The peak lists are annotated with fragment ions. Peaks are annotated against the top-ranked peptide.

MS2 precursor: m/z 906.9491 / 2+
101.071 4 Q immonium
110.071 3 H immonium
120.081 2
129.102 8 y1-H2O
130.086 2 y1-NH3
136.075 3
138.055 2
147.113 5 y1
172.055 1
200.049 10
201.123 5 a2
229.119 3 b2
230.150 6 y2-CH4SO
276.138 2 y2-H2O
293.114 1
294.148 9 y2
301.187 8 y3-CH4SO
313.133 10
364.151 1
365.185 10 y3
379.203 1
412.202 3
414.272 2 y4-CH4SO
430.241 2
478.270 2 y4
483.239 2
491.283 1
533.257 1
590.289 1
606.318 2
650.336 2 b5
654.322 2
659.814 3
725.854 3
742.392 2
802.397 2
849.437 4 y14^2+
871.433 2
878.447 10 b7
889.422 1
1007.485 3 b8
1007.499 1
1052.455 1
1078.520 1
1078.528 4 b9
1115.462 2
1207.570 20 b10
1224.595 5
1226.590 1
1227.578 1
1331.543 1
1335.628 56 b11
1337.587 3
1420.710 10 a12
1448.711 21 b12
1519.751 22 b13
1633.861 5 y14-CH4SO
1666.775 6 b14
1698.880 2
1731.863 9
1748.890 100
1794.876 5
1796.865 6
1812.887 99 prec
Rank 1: DLQHRLDEAEQIAM(+15.99)K
Confidence: almost certain
Alternatives: none
PTMs: oxidation on M14; Molecular formula: C75H125N23O27S; Theoretical neutral mass: 1811.8836 Da; Precursor mass error: +0.0 ppm; Explained intensity: 62%; Backbone bonds with an ion: 11 of 14; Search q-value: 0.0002; Residues whose order the peaks leave open: Q3-R5, L6-D7

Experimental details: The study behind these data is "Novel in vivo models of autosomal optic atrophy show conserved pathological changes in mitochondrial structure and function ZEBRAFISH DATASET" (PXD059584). The biological material was derived from Danio rerio. Recorded for this sample: material: larval heads. enzyme=trypsin. Note that the instrument was Q Exactive. Peaks come from MaxQuant's processed lists, in which most multiply charged fragments are given as 1+.